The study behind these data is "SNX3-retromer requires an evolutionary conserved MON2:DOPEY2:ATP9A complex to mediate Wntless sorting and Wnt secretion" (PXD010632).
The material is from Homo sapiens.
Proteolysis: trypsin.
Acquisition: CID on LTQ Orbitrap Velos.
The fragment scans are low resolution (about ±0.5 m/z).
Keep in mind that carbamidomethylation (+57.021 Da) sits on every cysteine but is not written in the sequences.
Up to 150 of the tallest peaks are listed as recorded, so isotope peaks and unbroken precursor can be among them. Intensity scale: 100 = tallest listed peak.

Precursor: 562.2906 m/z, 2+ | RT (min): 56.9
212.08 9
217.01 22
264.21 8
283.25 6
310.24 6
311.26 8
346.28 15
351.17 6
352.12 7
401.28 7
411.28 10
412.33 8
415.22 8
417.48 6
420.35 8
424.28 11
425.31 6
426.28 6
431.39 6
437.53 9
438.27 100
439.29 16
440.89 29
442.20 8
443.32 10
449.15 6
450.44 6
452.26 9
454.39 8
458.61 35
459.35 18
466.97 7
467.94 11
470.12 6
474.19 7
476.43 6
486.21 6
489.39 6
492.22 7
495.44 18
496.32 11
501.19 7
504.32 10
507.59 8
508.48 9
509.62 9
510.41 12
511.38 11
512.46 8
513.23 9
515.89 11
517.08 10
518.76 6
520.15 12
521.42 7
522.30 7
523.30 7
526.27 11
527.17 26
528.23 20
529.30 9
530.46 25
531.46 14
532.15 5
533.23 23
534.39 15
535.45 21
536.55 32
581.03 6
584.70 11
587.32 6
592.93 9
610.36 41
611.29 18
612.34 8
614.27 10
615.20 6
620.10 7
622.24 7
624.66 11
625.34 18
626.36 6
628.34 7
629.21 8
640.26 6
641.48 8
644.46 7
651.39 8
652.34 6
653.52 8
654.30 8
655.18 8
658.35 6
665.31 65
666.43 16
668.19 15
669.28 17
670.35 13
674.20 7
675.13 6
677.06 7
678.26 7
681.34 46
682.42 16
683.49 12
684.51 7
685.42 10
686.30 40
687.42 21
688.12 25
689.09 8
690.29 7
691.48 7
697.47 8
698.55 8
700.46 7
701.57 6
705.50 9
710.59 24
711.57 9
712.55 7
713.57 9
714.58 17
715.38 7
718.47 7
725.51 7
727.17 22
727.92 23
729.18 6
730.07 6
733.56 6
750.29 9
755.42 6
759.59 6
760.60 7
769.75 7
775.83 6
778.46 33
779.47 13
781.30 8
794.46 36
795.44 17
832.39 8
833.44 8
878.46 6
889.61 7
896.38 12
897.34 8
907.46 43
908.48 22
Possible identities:
1. SEELNLPEGK(+8): 99%
Mods: a heavy SILAC label on K10
Calculated mass: 1122.5648 Da
Mass error: +1.6 ppm
Intensity explained: 22%
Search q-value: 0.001
Protein match: Unconventional myosin-XVIIIa (MYO18A, Q92614)
Residues: 368-377
Taxon: Homo sapiens
Measured neutral mass: 1122.567 Da
Assigned peaks: 212.08 (y2), 217.01 (b2), 438.27 (y4), 439.29 (y4+i), 665.31 (y6), 666.43 (y6+i), 669.28 (b6-NH3), 686.30 (b6), 687.42 (b6+i), 778.46 (y7), 779.47 (y7+i), 907.46 (y8), 908.48 (y8+i)